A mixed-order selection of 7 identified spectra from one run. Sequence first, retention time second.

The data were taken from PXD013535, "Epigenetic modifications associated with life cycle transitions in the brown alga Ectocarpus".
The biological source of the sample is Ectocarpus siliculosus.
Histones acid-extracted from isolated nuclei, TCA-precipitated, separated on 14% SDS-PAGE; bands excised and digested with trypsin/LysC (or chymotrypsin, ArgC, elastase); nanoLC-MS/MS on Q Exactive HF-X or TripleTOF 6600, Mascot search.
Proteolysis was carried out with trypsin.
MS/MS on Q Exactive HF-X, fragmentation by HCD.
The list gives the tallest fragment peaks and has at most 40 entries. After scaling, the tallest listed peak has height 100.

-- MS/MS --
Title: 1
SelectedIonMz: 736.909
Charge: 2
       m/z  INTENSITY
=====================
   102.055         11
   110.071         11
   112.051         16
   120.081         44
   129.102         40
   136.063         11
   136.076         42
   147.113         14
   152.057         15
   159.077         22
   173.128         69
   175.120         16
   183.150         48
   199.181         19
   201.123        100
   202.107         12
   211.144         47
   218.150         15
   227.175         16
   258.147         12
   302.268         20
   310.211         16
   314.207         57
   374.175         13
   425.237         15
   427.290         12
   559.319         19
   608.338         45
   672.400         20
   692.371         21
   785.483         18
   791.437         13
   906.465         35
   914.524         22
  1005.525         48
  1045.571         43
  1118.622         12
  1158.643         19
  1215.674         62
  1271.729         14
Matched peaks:
mz,ion
175.120,y1
692.371,y6
791.437,y7
906.465,y8
1005.525,y9
1118.622,y10
1215.674,y11
608.338,y11^2
159.077,b2
258.147,b3
310.211,internal VPL
425.237,internal PLVD
102.055,immonium E
120.081,immonium F
Proposed sequence: SAVPLVDVFEALGR
Probability: 99%
Apparently also in the isolation window: TVLIMELINNIAK/2 at m/z 736.43, with y1 147.113, b2 201.123, y2 218.150, b3 314.207, b4 427.290, y5 559.319, y6 672.400, y7 785.483, y8 914.524, y9 1045.571
tR = 99.6 min

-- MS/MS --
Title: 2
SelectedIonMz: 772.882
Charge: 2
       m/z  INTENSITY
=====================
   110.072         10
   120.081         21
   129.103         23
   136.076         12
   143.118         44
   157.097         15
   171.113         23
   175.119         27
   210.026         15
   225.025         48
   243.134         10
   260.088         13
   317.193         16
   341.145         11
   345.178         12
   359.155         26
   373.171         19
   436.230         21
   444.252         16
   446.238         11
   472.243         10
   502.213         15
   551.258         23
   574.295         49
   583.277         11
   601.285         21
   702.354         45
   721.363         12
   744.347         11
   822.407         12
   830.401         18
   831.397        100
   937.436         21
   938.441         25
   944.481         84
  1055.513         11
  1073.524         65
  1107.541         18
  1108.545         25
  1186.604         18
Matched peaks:
mz,ion
175.119,y1
317.193,y3
446.238,y4
574.295,y6
702.354,y7
831.397,y8
944.481,y9
1073.524,y10
1186.604,y11
157.097,b2
359.155,b4
472.243,b5
601.285,b6
1055.513,y10-H2O
341.145,b4-H2O
583.277,b6-H2O
129.103,a2
243.134,internal LE
260.088,internal GSD
373.171,internal GSDL
Proposed sequence: VGSDLEIEQGAEAAR
Probability: 99%
tR = 46.8 min

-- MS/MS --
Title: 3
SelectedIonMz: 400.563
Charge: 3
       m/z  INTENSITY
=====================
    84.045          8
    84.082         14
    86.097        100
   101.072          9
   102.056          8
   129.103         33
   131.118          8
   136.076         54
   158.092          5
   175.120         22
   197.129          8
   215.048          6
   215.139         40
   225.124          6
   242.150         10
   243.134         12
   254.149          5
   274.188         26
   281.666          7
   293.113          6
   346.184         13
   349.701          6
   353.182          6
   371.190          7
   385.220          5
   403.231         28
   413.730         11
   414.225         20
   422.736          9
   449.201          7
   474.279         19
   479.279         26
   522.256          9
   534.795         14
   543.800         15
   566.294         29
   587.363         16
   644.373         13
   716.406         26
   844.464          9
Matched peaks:
mz,ion
175.120,y1
346.184,y3
474.279,y4
587.363,y5
716.406,y6
844.464,y7
422.736,y7^2
479.279,y8^2
543.800,y9^2
243.134,b2
158.092,y1-NH3
349.701,y6-H2O^2
413.730,y7-H2O^2
414.225,y7-NH3^2
534.795,y9-H2O^2
225.124,b2-H2O
215.139,a2
242.150,internal LQ
353.182,internal ELQ-H2O
371.190,internal ELQ
84.045,immonium E-H2O
84.082,immonium K-NH3
86.097,immonium L/I
101.072,immonium Q
102.056,immonium E
Proposed sequence: LELQEIKNGR
Probability: 99%
tR = 34.6 min

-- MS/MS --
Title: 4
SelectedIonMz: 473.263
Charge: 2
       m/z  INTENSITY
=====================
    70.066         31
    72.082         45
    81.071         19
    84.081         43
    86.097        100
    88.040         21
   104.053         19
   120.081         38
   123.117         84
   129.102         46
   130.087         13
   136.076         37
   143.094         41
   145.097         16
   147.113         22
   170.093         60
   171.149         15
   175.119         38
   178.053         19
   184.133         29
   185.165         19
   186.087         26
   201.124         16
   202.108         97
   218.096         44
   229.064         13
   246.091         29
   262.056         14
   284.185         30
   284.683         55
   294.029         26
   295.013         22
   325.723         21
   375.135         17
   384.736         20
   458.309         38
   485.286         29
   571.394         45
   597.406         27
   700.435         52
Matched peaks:
mz,ion
175.119,y1
458.309,y4
571.394,y5
700.435,y6
246.091,b2
375.135,b3
229.064,b2-NH3
218.096,a2
72.082,immonium V
86.097,immonium L/I
104.053,immonium M
Proposed sequence: NMEIAIVR
Probability: 98%
tR = 51.0 min

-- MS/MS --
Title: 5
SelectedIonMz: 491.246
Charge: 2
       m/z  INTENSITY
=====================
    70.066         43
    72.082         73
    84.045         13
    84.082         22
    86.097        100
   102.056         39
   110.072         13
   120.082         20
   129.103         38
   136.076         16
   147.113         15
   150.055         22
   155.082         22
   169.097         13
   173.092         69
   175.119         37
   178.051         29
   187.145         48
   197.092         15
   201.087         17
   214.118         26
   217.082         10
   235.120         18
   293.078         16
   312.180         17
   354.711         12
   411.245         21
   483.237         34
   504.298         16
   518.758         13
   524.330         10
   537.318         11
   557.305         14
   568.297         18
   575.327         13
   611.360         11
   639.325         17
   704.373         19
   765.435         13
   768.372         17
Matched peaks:
mz,ion
175.119,y1
568.297,y4
639.325,y5
768.372,y6
214.118,b2
575.327,y5-CH4SO
704.373,y6-CH4SO
197.092,b2-NH3
72.082,immonium V
84.045,immonium E-H2O
102.056,immonium E
120.082,immonium F
Proposed sequence: VNEAVM[Oxidation]FR
Probability: 99%
tR = 35.3 min

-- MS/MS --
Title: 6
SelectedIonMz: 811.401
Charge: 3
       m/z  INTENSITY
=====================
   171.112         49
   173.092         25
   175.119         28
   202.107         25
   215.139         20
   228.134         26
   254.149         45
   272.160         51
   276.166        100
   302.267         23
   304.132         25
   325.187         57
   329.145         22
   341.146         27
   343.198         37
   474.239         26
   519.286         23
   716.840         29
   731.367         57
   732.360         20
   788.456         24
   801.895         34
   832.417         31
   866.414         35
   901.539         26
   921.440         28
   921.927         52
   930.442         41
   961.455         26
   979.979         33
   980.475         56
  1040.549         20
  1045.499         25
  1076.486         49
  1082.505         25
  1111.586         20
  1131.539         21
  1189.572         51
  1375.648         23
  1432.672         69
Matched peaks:
mz,ion
175.119,y1
276.166,y2
519.286,y4
731.367,y6
832.417,y7
961.455,y8
1076.486,y9
1189.572,y10
1375.648,y11
1432.672,y12
716.840,y12^2
801.895,y14^2
866.414,y15^2
930.442,y16^2
979.979,y17^2
1045.499,y18^2
1131.539,y20^2
171.112,b2
272.160,b3
343.198,b4
474.239,b5
921.440,y16-H2O^2
921.927,y16-NH3^2
254.149,b3-H2O
325.187,b4-H2O
173.092,internal TA
228.134,internal VQ
304.132,internal TAM
329.145,internal QEA
980.475,y17^2 13C
Proposed sequence: AVTAMVQEAVGWLDETPDKDTR
Probability: 90%
tR = 83.2 min

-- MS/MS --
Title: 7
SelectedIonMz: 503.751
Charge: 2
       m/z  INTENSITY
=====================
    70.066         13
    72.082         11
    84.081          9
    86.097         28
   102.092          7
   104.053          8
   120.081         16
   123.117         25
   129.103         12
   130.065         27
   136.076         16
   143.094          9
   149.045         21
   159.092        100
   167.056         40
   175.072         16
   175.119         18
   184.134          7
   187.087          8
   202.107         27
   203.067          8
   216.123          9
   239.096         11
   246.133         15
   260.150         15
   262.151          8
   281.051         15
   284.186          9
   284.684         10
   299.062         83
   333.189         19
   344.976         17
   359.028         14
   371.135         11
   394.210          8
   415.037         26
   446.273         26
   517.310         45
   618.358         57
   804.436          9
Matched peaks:
mz,ion
175.119,y1
262.151,y2
333.189,y3
446.273,y4
517.310,y5
618.358,y6
804.436,y7
203.067,b2
394.210,y7-NH3^2
371.135,b3-H2O
175.072,a2
86.097,immonium L/I
159.092,immonium W
Proposed sequence: DSWTALASR
Probability: 99%
tR = 53.6 min